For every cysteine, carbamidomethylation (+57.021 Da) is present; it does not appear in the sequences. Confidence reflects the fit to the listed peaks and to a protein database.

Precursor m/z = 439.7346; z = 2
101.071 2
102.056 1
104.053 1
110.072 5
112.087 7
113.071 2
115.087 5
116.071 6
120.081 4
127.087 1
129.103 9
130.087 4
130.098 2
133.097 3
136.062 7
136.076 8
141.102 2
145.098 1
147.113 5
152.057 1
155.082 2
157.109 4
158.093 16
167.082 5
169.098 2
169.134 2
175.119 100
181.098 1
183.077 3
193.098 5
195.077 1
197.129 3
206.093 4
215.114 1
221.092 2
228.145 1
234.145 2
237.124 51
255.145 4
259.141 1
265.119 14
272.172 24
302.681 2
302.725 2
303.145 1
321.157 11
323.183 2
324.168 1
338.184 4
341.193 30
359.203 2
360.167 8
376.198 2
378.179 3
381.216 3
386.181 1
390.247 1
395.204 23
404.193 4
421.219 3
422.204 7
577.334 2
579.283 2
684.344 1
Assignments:
175.119	y1 +R
272.172	y2 +P
157.109	y1-H2O
158.093	y1-NH3
255.145	y2-NH3
341.193	y3-H3PO4
112.087	immonium R-NH3
Best candidate: LVRAS[Phospho]PR
Certainty: 0.99
Molecular formula: C34H64N13O12P | Monoisotopic mass: 877.4535 Da | Matched intensity: 42% | Cleavages seen: 2 of 6 | Residues the ladder does not order: L1-S5

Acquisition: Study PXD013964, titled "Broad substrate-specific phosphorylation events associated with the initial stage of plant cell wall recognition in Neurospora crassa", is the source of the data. Sampled organism(s): Neurospora crassa. Analysis was carried out on Q Exactive.